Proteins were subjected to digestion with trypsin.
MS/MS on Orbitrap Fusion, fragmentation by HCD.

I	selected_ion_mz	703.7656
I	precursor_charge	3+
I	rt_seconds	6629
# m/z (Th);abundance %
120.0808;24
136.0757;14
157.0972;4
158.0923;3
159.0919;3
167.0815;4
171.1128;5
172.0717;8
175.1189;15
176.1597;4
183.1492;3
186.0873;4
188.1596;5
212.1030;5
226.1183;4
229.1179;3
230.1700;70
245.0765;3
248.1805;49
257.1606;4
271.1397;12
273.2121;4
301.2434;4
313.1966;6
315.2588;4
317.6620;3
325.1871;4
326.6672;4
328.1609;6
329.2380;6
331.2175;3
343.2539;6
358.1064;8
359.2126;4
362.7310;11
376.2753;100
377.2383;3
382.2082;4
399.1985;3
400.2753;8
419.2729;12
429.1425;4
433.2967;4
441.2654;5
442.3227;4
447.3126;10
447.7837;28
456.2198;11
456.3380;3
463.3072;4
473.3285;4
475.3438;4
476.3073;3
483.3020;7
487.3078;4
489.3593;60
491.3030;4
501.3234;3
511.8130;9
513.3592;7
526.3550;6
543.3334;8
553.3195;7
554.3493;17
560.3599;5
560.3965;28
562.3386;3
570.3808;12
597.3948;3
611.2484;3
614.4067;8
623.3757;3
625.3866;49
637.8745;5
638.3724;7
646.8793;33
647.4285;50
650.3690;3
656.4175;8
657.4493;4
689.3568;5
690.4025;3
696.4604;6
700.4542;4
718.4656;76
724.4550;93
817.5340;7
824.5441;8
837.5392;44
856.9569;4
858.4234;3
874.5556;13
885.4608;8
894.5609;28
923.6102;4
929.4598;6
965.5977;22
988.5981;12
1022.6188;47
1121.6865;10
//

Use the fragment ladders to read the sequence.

With m/z 703.7656 and charge 3+, the precursor has a neutral mass of 2108.275 Da.

y fragments, read from the C-terminus, starting with one water and one proton (19.018):
y1 376.2753: +357.2575 = K(+229.16)
y2 489.3593: +113.0840 = L/I
y3 560.3965: +71.0372 = A
y4 647.4285: +87.0320 = S
y5 718.4656: +71.0371 = A
y6 817.5340: +99.0684 = V
y7 874.5556: +57.0216 = G
y8 988.5981: +114.0425 = N
Delta (MH+ - last y): 1120.68 = an unresolved gap

b ladder from the N-terminus, baseline proton = 1.007:
b2 441.2654: +440.2581 = a gap that fits N + P, after taking off the terminal +229.16 (order open)
b3 554.3493: +113.0839 = L/I
b4 625.3866: +71.0373 = A
b5 724.4550: +99.0684 = V
b6 837.5392: +113.0842 = L/I
b7 894.5609: +57.0217 = G
b8 965.5977: +71.0368 = A
b9 1022.6188: +57.0211 = G
b10 1121.6865: +99.0677 = V

So far the sequence reads [440.2581]LAVLGAGVNGVASALK(tmt), with masses in place of the unread parts. Any L could be I.

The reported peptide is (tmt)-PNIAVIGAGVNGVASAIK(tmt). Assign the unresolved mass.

Gap 440.2581 -> (tmt)-PN (440.259)
Calculated mass 2108.272 Da; observed 2108.275 Da.

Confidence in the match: near certain
Matched peaks:
- y1, 376.2753
- b5, 724.4550
- y5, 718.4656
- tag ion, 230.1700
- y2, 489.3593
- y4, 647.4285
- b4, 625.3866
- b9, 1022.6188
- b6, 837.5392
- b7, 894.5609
- y3, 560.3965
- b8, 965.5977
- b3, 554.3493
- y7, 874.5556
- y8, 988.5981
- int. GVN, 271.1397
- b10, 1121.6865
- int. NG, 172.0717
- y6, 817.5340
- a5, 696.4604
- a3, 526.3550
- int. GVNG, 328.1609
- b2, 441.2654
- int. AV, 171.1128
- int. GAG, 186.0873
- int. GV, 157.0972
- y5-H2O, 700.4542
- a4, 597.3948